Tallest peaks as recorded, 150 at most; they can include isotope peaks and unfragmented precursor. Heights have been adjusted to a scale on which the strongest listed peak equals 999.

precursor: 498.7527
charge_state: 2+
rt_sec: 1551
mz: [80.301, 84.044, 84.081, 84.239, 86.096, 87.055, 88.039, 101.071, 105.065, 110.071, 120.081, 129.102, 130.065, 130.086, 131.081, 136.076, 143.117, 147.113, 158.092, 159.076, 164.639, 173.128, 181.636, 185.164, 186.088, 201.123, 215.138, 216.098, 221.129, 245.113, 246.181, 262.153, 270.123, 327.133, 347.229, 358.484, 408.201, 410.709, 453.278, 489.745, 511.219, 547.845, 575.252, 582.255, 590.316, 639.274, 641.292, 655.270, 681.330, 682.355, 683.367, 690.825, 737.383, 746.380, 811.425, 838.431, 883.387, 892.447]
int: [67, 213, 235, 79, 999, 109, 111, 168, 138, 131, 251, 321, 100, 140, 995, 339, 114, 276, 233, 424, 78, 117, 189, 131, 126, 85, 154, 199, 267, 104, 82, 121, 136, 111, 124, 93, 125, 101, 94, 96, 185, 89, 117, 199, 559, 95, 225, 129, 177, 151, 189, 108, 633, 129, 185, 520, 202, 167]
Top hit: SATFNETVK
Confidence: almost certain
Runners-up: nothing close
Share of listed intensity explained: 43%
Bond coverage: 6 of 8
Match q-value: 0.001
Precursor neutral mass: 995.491 Da
Stretches of unproven order: S1-A2, N5-E6
Ions assigned:
  84.044 imm(E-H2O)
  84.081 imm(K-NH3)
  87.055 imm(N)
  120.081 imm(F)
  129.102 y(1)-H2O
  130.086 y(1)-NH3
  131.081 a(2)
  147.113 y(1)
  159.076 b(2)
  246.181 y(2)
  347.229 y(3)
  489.745 precursor-H2O++
  590.316 y(5)
  737.383 y(6)
  838.431 y(7)
  892.447 y(8)-NH3

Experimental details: Sample origin: Arabidopsis thaliana. Experimental condition: genotype: DCS2 overexpression (YFP tag); treatment: immunoprecipitation bait DCS2 (YFP tag). The proteins had been digested by trypsin. How were the spectra acquired? On Orbitrap Fusion, using HCD.